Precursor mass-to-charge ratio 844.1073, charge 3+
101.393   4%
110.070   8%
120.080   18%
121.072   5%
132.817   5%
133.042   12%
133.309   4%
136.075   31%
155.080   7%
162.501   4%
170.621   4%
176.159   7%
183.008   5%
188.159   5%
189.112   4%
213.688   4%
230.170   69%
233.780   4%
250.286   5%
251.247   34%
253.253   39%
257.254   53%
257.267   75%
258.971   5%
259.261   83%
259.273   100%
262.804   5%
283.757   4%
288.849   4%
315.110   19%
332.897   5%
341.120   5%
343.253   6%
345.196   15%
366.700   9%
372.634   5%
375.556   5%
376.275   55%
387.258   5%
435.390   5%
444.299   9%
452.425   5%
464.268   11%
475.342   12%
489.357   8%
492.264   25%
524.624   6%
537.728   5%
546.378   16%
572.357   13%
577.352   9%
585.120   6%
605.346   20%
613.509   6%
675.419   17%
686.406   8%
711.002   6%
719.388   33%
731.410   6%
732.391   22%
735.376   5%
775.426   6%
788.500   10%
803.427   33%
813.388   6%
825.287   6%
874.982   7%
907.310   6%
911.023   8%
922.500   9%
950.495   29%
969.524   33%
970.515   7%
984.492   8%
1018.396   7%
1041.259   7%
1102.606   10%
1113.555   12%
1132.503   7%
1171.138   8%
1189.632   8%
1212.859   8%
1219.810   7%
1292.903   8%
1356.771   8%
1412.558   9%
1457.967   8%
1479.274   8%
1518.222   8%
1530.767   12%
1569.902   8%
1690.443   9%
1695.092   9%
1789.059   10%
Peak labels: y1 (376.275); y2 (475.342); y3 (546.378); y4 (675.419); y5 (788.500); y8 (1102.606); y9 (1189.632); b1 (343.253); b2 (444.299); b3 (572.357); b4 (732.391); b5 (803.427); b6 (950.495); b7 (1113.555); a5 (775.426); a6 (922.500); PGC(cam) internal (315.110); imm. F (120.080); imm. C(cam) (133.042); imm. Y (136.075); tag ion (230.170)
Match: (tmt)-LTQC(cam)AFYVESPGC(cam)LEAVK(tmt)
How sure: 99%
Runners-up: none found
PTMs: a TMT 6/10/11-plex tag on the N-terminus, carbamidomethylation on C4, carbamidomethylation on C13 and a TMT 6/10/11-plex tag on K18
Elemental formula: C107[13C]8H182N24[15N]2O33S2
Monoisotopic mass: 2529.3013 Da
Matched intensity: 31%
Cleavages seen: 14 of 17
Protein's organism: Mytilus galloprovincialis
Measured neutral mass: 2529.300 Da
Residues the ladder does not order: V8-E9, P11-C13

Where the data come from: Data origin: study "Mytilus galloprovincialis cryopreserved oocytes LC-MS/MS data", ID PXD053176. Organism: Mytilus galloprovincialis. Recorded for this sample: material: oocytes; multiplexed conditions: seawater control, DMSO 1.5 M, ethylene glycol 1.5 M, each cryoprotectant with flash freezing or monitored slow freezing; fraction: 5. Proteolysis was carried out with trypsin. Spectra from LTQ Orbitrap Elite.